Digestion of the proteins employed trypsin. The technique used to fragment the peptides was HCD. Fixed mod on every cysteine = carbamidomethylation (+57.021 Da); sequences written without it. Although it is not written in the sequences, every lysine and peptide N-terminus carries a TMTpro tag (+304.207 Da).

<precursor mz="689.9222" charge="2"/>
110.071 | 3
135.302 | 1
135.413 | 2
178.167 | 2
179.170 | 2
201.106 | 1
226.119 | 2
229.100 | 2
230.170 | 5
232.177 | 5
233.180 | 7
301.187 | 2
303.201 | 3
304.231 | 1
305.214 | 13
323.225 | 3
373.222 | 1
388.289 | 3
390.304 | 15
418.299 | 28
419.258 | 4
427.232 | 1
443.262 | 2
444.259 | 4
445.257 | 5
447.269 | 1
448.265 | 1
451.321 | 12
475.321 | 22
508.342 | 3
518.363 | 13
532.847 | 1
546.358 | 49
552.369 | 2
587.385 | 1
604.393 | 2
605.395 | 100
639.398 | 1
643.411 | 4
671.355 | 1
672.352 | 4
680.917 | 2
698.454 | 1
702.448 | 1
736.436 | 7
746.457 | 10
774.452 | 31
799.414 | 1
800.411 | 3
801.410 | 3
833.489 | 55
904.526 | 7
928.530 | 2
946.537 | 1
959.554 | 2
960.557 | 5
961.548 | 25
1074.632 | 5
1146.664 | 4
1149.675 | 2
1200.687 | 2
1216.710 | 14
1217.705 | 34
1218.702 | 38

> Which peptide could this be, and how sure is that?
IGAPMPGK
ID confidence: 0.99

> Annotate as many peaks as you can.
605.395  y3
833.489  y5
546.358  b3
774.452  b5
418.299  b1
961.548  y7
475.321  b2
390.304  a1
518.363  a3
305.214  whole tag
451.321  y1
746.457  a5
736.436  y4
904.526  y6
643.411  b4
508.342  y2
928.530  b7
680.917  prec-H2O++
229.100  internal-PM
226.119  internal-GAP
201.106  internal-PM-CO
587.385  y3-H2O

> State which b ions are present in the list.
b1, b2, b3, b4, b5 and b7.

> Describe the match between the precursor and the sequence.
Expected m/z 689.9222; deviation -0.1 ppm.

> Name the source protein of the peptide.
Pyruvate carboxylase, mitochondrial (Pc, Q05920), residues 1112 to 1119 (shared; other genes: 1).

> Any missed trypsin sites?
Missed cleavages: none.